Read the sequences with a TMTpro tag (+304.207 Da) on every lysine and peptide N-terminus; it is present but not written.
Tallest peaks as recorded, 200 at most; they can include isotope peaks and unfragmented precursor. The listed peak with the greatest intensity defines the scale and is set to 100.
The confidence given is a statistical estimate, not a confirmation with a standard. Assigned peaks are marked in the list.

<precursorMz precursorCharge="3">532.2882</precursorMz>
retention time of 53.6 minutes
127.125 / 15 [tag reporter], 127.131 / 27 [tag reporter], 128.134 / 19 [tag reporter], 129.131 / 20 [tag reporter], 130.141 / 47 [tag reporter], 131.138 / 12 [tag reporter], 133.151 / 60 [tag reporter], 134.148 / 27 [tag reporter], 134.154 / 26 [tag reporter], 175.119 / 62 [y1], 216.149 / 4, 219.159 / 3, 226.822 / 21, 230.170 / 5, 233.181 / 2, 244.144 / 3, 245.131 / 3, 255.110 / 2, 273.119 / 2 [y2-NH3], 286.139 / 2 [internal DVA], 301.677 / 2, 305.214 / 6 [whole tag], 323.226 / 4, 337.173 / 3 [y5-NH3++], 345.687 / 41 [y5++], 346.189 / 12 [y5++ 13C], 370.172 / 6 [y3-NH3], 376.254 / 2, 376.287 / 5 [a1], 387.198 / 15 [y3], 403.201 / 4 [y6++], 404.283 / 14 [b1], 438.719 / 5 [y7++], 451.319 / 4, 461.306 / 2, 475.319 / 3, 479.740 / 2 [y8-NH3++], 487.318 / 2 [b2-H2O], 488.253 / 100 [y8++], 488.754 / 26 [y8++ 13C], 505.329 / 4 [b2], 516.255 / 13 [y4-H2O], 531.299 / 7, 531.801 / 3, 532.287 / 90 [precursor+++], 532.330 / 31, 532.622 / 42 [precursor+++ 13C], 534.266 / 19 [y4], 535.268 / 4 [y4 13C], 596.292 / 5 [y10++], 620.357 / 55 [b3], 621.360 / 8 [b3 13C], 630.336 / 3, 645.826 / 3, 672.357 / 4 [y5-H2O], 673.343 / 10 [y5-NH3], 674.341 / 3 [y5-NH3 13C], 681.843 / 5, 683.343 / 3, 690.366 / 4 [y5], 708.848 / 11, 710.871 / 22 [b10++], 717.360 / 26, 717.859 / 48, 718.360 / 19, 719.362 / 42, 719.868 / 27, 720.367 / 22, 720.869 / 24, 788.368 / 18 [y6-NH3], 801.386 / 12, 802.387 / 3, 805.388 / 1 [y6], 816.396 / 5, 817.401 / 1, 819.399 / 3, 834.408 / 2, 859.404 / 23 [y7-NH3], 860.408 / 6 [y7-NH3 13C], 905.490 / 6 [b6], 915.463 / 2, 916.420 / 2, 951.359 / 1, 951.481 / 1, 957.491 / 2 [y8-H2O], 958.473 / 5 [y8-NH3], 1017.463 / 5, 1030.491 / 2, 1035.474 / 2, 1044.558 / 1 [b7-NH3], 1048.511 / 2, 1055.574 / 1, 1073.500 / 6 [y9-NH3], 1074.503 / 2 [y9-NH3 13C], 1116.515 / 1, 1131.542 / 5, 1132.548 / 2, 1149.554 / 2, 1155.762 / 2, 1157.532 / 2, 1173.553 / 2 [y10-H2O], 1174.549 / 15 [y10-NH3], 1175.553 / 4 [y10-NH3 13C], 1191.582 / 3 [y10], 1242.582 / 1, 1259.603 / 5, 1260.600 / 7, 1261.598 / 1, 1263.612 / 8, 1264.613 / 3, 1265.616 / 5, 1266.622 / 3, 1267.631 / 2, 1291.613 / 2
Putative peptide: VTDVADRFPDR
Match probability: 99%
Also possible: -
Theoretical neutral mass: 1593.8436 Da
Precursor error: -0.5 ppm
Intensity explained: 68%
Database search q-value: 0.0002
Neutral mass: 1593.843 Da
Order not shown by the fragments: P9-D10

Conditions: Cleavage enzyme: trypsin. Acquisition instrument: Orbitrap Fusion Lumos.